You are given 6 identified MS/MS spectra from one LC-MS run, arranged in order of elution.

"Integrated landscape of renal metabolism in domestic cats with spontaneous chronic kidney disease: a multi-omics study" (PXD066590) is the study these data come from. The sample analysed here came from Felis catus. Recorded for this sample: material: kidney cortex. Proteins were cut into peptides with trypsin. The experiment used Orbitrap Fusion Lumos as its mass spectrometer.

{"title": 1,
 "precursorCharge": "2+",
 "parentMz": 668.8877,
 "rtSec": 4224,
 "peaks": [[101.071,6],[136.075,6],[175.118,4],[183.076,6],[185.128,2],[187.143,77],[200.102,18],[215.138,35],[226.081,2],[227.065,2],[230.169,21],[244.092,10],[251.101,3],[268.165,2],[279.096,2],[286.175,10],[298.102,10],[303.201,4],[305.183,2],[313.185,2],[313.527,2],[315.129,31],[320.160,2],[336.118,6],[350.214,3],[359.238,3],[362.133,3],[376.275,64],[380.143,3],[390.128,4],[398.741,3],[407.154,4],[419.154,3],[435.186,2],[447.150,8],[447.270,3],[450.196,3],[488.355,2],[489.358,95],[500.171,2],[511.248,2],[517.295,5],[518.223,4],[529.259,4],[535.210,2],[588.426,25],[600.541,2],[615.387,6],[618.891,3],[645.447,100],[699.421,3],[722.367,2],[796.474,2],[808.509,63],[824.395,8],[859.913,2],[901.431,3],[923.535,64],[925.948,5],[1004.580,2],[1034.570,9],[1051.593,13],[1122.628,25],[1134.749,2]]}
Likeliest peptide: TIAQDYGVLK[TMT6plex]
Probability: 99%
Explained peaks:
- 101.071: immonium Q
- 136.075: immonium Y
- 185.128: internal IA
- 187.143: a2
- 200.102: internal AQ
- 215.138: b2
- 230.169: tag ion
- 244.092: internal QD
- 251.101: internal DY-CO
- 268.165: b3-H2O
- 279.096: internal DY
- 286.175: b3
- 313.185: internal IAQ
- 315.129: internal AQD
- 320.160: internal YGV
- 336.118: internal DYG
- 376.275: y1
- 407.154: internal QDY
- 435.186: internal DYGV
- 489.358: y2
- 511.248: b5-H2O
- 517.295: y7-H2O^2
- 529.259: b5
- 588.426: y3
- 645.447: y4
- 808.509: y5
- 923.535: y6
- 1034.570: y7-NH3
- 1051.593: y7
- 1122.628: y8

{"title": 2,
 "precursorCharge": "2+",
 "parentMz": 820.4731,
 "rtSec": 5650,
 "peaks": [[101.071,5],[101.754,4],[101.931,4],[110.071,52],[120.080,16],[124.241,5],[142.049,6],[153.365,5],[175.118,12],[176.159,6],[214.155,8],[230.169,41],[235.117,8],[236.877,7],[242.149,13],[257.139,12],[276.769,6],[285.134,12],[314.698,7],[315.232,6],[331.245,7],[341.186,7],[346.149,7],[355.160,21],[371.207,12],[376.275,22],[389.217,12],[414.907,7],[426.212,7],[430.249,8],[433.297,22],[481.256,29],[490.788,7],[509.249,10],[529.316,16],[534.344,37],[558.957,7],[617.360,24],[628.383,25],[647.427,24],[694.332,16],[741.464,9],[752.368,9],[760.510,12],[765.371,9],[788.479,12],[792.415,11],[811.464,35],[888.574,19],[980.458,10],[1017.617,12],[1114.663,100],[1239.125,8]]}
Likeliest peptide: QLFHPEQLITGK[TMT6plex]
Probability: 99%
Explained peaks:
- 101.071: a1
- 110.071: immonium H
- 120.080: immonium F
- 214.155: a2
- 230.169: tag ion
- 235.117: internal HP
- 242.149: b2
- 257.139: internal FH-CO
- 285.134: internal FH
- 355.160: internal PEQ
- 371.207: b3-H2O
- 376.275: y1
- 389.217: b3
- 433.297: y2
- 509.249: b4-NH3
- 534.344: y3
- 617.360: y9-H2O^2
- 647.427: y4
- 752.368: b6
- 760.510: y5
- 811.464: precursor-H2O^2
- 888.574: y6
- 1017.617: y7
- 1114.663: y8

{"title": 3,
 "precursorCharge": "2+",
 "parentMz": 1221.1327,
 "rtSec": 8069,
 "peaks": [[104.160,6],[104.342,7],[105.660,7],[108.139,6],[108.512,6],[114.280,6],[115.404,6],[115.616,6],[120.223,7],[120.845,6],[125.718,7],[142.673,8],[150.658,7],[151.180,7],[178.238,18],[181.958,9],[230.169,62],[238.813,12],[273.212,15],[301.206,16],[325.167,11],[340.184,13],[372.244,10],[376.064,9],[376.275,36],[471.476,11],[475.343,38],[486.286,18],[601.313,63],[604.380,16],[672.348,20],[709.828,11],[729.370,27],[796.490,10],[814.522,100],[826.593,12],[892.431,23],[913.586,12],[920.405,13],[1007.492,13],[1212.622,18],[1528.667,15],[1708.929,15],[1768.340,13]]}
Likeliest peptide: [TMT6plex]-AANDAGYFNNEMVPIEVK[TMT6plex] selected as M+1
Probability: 95%
Explained peaks:
- 230.169: tag ion
- 273.212: a1
- 301.206: b1
- 340.184: internal PIE
- 372.244: b2
- 376.275: y1
- 475.343: y2
- 486.286: b3
- 601.313: b4
- 604.380: y3
- 672.348: b5
- 729.370: b6
- 814.522: y5
- 892.431: b7
- 913.586: y6

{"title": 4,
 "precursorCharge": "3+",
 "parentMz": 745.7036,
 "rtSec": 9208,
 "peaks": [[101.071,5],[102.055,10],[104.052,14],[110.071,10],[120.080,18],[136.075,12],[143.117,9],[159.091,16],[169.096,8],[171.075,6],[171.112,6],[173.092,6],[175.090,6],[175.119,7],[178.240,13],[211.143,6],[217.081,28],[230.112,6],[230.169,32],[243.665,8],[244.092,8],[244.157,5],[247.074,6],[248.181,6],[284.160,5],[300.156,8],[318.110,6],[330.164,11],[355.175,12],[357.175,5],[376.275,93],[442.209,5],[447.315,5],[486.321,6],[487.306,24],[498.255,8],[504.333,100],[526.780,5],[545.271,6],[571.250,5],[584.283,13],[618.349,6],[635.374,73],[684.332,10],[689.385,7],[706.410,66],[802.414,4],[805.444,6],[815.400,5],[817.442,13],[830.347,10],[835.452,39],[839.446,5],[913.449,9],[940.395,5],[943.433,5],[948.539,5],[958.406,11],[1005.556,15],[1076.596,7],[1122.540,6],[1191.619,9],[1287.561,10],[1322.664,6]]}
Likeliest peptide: TDLPAWSAAMDAGLEAMQK[TMT6plex]
Probability: 99%
Explained peaks:
- 101.071: immonium Q
- 102.055: immonium E
- 104.052: immonium M
- 143.117: internal GL-CO
- 159.091: immonium W
- 169.096: internal PA
- 171.112: internal GL
- 211.143: internal LP
- 217.081: b2
- 230.112: internal SAA
- 230.169: tag ion
- 244.092: internal DAG
- 244.157: y2-NH3^2
- 247.074: internal MD
- 300.156: internal GLE
- 318.110: internal AMD
- 330.164: b3
- 355.175: internal PAW
- 357.175: internal DAGL
- 376.275: y1
- 442.209: internal PAWS
- 486.321: y2-H2O
- 487.306: y2-NH3
- 498.255: b5
- 504.333: y2
- 584.283: internal PAWSAA
- 618.349: y3-NH3
- 635.374: y3
- 684.332: b6
- 689.385: y4-NH3
- 706.410: y4
- 817.442: y5-H2O
- 835.452: y5
- 948.539: y6
- 1005.556: y7
- 1076.596: y8
- 1191.619: y9
- 1287.561: b13
- 1322.664: y10

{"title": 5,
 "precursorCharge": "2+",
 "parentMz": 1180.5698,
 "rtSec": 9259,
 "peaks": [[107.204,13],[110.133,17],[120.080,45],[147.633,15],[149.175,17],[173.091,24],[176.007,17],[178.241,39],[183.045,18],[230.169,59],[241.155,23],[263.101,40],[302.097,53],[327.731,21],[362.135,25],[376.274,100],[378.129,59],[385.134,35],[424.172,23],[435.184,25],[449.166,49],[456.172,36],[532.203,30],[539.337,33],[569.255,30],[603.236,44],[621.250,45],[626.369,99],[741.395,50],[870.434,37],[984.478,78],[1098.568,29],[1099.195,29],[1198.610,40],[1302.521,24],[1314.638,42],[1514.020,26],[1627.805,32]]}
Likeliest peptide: TAFDDAIAELDTLNEDSYK[TMT6plex]
Probability: 99%
Explained peaks:
- 120.080: immonium F
- 173.091: b2
- 230.169: tag ion
- 263.101: internal FD
- 302.097: internal DDA
- 376.274: y1
- 378.129: internal FDD
- 435.184: b4
- 449.166: internal AFDD
- 532.203: b5-H2O
- 539.337: y2
- 603.236: b6-H2O
- 621.250: b6
- 626.369: y3
- 741.395: y4
- 870.434: y5
- 984.478: y6
- 1198.610: y8

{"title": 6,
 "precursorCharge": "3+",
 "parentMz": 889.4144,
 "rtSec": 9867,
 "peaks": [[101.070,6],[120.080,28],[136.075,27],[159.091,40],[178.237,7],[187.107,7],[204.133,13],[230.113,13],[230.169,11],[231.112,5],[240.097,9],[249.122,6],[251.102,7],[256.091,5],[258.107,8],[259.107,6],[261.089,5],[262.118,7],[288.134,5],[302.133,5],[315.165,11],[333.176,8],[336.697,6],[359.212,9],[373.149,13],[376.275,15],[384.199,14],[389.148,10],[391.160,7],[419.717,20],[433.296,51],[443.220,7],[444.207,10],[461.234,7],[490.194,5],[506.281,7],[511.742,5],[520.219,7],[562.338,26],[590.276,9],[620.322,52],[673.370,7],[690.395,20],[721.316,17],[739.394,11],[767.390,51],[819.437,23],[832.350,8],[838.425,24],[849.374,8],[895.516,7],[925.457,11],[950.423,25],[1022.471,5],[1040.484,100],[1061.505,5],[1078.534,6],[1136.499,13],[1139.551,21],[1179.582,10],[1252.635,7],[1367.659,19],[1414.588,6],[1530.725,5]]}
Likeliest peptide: EFNFASDVLDYWTQMEQEGK[TMT6plex]
Probability: 90%
Explained peaks:
- 101.070: immonium Q
- 120.080: immonium F
- 136.075: immonium Y
- 159.091: immonium W
- 230.169: tag ion
- 249.122: a2
- 259.107: b2-H2O
- 302.133: internal SDV
- 336.697: y4-H2O^2
- 373.149: b3-H2O
- 376.275: y1
- 389.148: internal QME
- 391.160: b3
- 433.296: y2
- 490.194: internal TQME
- 520.219: b4-H2O
- 562.338: y3
- 673.370: y4-NH3
- 690.395: y4
- 819.437: y5
- 1061.505: y7-NH3
- 1078.534: y7
- 1179.582: y8